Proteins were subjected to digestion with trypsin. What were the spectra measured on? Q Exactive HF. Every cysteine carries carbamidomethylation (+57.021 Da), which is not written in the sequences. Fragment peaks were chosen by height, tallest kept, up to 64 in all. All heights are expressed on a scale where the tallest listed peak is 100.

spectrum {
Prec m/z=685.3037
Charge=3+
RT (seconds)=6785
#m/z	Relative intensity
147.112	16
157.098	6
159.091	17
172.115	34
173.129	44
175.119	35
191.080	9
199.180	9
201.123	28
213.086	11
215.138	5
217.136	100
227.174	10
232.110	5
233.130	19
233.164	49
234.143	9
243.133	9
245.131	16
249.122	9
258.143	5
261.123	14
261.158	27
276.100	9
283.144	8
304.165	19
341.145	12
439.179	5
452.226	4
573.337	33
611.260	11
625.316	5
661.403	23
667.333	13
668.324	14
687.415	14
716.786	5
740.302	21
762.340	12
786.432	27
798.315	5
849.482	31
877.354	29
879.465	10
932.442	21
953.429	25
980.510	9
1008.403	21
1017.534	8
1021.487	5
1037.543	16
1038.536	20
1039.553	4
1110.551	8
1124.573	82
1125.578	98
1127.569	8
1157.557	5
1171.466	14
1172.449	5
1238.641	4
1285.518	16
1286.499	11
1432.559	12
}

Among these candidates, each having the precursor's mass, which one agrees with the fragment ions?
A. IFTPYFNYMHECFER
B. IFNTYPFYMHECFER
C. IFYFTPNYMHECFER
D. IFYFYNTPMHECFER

A fits best. The b and y ions that match come to 13 for A, 9 for B, 10 for C and 8 for D.

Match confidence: 99%
Fragment ions:
175.119 → y1+
233.164 → a2+
261.158 → b2+
304.165 → y2+
439.179 → y6++
611.260 → y4+
716.786 → y10++
740.302 → y5+
798.315 → y11++
877.354 → y6+
1008.403 → y7+
1171.466 → y8+
1285.518 → y9+
1432.559 → y10+